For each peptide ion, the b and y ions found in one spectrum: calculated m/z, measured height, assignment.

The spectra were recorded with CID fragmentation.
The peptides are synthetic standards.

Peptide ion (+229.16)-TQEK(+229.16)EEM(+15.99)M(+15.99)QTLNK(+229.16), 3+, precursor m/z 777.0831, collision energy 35
490.319 100 y2
602.335 100 b6 2+
603.403 100 y3
704.450 100 y4
832.509 50 y5

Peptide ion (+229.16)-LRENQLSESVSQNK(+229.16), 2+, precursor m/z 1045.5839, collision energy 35
343.254 5 b1
376.276 20 y1
490.319 28 y2
499.355 17 b2
510.780 5 y7 2+
600.333 8 b8 2+
618.377 22 y3
628.398 20 b3
643.849 5 b9 2+
693.383 3 b10 2+
705.409 93 y4
736.899 2 b11 2+
742.441 23 b4
800.928 18 b12 2+
804.478 20 y5
857.950 27 b13 2+
870.500 22 b5
874.460 15 y13 2+
891.510 100 y6
983.584 55 b6
1020.552 25 y7
1070.616 13 b7
1107.584 43 y8
1199.658 97 b8
1220.668 28 y9
1286.690 20 b9
1348.727 10 y10
1385.759 63 b10
1462.770 28 y11
1472.791 18 b11
1591.812 15 y12
1600.849 32 b12
1714.892 40 b13

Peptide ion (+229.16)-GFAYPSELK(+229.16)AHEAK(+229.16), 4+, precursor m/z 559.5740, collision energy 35
357.211 17 y4 2+
376.276 21 y1
381.241 5 y6 3+
392.729 20 y5 2+
418.936 26 y7 3+
434.260 6 b2
447.313 57 y2
461.950 7 y8 3+
505.297 38 b3
523.312 100 y10 3+
553.980 6 b11 3+
571.358 23 y6 2+
576.355 57 y3
577.666 20 y11 3+
596.994 74 b12 3+
601.345 4 y12 3+
620.673 15 b13 3+
627.900 18 y7 2+
650.368 3 y13 3+
668.361 73 b4
692.422 24 y8 2+
713.414 19 y4
726.419 25 b9 2+
735.938 23 y9 2+
761.937 85 b10 2+
784.451 59 y5
830.467 7 b11 2+
852.445 3 b6
865.996 1 y11 2+
901.514 1 y12 2+
981.488 9 b7
1094.572 1 b8

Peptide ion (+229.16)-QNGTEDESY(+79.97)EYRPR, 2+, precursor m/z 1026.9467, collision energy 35
358.229 7 b1
472.272 6 b2
529.293 2 b3
591.336 11 y4
630.341 5 b4
647.759 2 y9 2+
720.379 3 y5
759.383 21 b5
762.804 1 y11 2+
848.336 4 y13 2+
874.410 100 b6
891.365 9 b12 2+
939.891 14 b13 2+
963.408 31 y6
1003.453 25 b7
1050.440 12 y7
1090.485 4 b8
1179.483 32 y8
1294.510 12 y9
1333.515 2 b9
1423.553 2 y10
1462.557 7 b10
1524.600 2 y11
1581.622 3 y12
1625.621 2 b11
1695.665 4 y13
1781.722 3 b12

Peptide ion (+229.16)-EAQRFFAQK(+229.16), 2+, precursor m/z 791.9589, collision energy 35
359.213 15 b1
376.276 32 y1
430.250 8 b2
431.243 1 b5 2+
504.334 18 y2
513.308 3 y6 2+
540.295 4 b7 2+
558.308 9 b3
575.371 26 y3
577.338 5 y7 2+
604.325 11 b8 2+
612.856 100 y8 2+
714.410 60 b4
722.440 20 y4
861.478 6 b5
869.508 36 y5
1008.546 15 b6
1025.609 6 y6
1079.583 14 b7
1153.668 4 y7
1207.642 33 b8
1224.705 18 y8